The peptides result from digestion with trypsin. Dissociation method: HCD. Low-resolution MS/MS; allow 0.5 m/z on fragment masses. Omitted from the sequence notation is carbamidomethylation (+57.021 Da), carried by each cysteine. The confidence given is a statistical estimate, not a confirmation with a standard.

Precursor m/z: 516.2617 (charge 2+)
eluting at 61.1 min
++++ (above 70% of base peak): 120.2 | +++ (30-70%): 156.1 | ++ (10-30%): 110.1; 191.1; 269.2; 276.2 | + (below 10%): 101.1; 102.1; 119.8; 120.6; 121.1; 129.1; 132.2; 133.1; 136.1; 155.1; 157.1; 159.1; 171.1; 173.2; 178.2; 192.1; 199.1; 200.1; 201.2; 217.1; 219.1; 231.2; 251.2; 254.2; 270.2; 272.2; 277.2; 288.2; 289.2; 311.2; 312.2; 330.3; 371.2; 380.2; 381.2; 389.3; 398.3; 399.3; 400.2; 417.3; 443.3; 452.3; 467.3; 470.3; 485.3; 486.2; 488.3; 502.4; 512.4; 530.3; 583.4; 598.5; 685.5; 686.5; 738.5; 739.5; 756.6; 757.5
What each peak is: y1 +H = 156.1, y2 +L = 269.2, y3 +E = 398.3, y4 +S = 485.3, y5 +L = 598.5, y6 +S = 685.5, y7 +A = 756.6, y8 2+ +F = 452.3, b2 +GA = 129.1, b3 +F = 276.2, y2-H2O = 251.2, y3-H2O = 380.2, y4-H2O = 467.3, y7-H2O = 738.5, a2 = 101.1, immonium H = 110.1, immonium F = 120.2, y3-H2O isotope = 381.2, y4 isotope = 486.2, y6 isotope = 686.5, y7-H2O isotope = 739.5, y7 isotope = 757.5
Leading candidate: GAFASLSELH [99%]
Mods: none
Calculated monoisotopic mass: 1030.5084 Da
Intensity explained: 68%
Cleavages seen: 8 of 9
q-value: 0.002
Peptide ends: one end was not made by the enzyme